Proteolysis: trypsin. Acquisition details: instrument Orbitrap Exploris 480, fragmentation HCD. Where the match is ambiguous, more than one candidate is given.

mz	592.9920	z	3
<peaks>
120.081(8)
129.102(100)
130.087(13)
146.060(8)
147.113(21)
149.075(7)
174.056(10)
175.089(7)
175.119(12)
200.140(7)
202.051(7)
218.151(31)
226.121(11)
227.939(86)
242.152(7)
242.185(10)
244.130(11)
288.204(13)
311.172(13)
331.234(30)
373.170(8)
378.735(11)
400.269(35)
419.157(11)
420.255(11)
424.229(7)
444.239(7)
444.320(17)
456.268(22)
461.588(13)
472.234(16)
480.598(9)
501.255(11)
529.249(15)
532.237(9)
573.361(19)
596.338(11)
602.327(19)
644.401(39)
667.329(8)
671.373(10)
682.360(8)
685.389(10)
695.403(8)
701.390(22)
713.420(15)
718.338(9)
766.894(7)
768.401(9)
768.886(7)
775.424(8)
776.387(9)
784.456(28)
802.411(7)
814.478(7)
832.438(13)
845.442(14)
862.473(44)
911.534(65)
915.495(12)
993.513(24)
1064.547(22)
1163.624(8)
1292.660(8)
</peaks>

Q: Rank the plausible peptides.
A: {"LKDKEVAMW[Dioxidation]AEILAK": "very likely"}

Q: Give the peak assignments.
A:
147.113 y1
218.151 y2
331.234 y3
444.320 y4
573.361 y5
644.401 y6
862.473 y7
993.513 y8
1064.547 y9
1163.624 y10
1292.660 y11
768.401 y13^2
832.438 y14^2
242.185 b2
713.420 b6
784.456 b7
915.495 b8
667.329 b11^2
129.102 y1-H2O
130.087 y1-NH3
200.140 y2-H2O
845.442 y7-NH3
596.338 b5-H2O
695.403 b6-H2O
373.170 int DKE
419.157 int W[Dioxidation]AE